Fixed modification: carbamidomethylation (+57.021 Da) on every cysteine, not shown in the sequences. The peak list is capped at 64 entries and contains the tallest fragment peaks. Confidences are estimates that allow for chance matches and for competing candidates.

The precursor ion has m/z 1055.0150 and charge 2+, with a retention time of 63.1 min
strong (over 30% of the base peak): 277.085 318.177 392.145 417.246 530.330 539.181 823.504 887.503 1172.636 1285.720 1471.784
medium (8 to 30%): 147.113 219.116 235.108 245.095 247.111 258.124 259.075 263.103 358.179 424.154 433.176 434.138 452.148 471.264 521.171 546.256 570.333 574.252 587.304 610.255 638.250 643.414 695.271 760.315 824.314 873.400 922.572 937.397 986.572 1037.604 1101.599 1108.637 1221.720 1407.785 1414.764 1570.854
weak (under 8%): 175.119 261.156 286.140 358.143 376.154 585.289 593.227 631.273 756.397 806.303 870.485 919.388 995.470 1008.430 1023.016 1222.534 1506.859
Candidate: DFEM[Oxidation]VGEIADVPM[Oxidation]ILVGNK
Confidence in the match: 99%
Modifications: oxidation on M4 and oxidation on M13; Explained intensity: 93%; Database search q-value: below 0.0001; Taxon: Cupriavidus necator; Order not shown by the fragments: D1-F2, P12-M13
Ion assignments: y(1)+ (147.113) | y(2)+ (261.156) | y(3)+ (318.177) | y(4)+ (417.246) | y(5)+ (530.330) | y(6)+ (643.414) | y(8)+ (887.503) | y(9)+ (986.572) | y(10)+ (1101.599) | y(11)+ (1172.636) | y(12)+ (1285.720) | y(13)+ (1414.764) | y(14)+ (1471.784) | y(15)+ (1570.854) | b(2)+ (263.103) | b(3)+ (392.145) | b(4)+ (539.181) | b(5)+ (638.250) | b(6)+ (695.271) | b(7)+ (824.314) | b(8)+ (937.397) | b(9)+ (1008.430) | b(11)+ (1222.534) | y(8)-CH4SO+ (823.504) | y(9)-CH4SO+ (922.572) | y(10)-CH4SO+ (1037.604) | y(11)-CH4SO+ (1108.637) | y(12)-CH4SO+ (1221.720) | y(14)-CH4SO+ (1407.785) | y(15)-CH4SO+ (1506.859) | b(2)-H2O+ (245.095) | b(4)-H2O+ (521.171) | b(5)-CH4SO+ (574.252) | b(6)-CH4SO+ (631.273) | b(7)-CH4SO+ (760.315) | b(7)-H2O+ (806.303) | b(8)-CH4SO+ (873.400) | b(8)-H2O+ (919.388) | a(2)+ (235.108) | a(5)+ (610.255) | precursor-CH4SO++ (1023.016) | internal-M[Oxidation]V-CO (219.116) | internal-M[Oxidation]V (247.111) | internal-EM[Oxidation]-H2O (259.075) | internal-EM[Oxidation] (277.085) | internal-VGE (286.140) | internal-EM[Oxidation]V-H2O (358.143) | internal-PM[Oxidation]I (358.179) | internal-EM[Oxidation]V (376.154) | internal-FEM[Oxidation] (424.154) | internal-EM[Oxidation]VG (433.176) | internal-PM[Oxidation]IL (471.264) | internal-PM[Oxidation]ILV (570.333)

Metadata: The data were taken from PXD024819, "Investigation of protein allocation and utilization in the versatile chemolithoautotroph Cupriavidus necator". Species sampled: Cupriavidus necator H16. Experimental condition: strain: H16 (DSM 428); genome: GCA_000009285.2; material: whole cells; setting: chemostat steady state; medium: minimal medium, ammonium limitation (fructose carbon source); dilution rate: 0.25 per hour. Protease for the digest: trypsin. The instrument in this experiment was Q Exactive HF; ions were fragmented by HCD.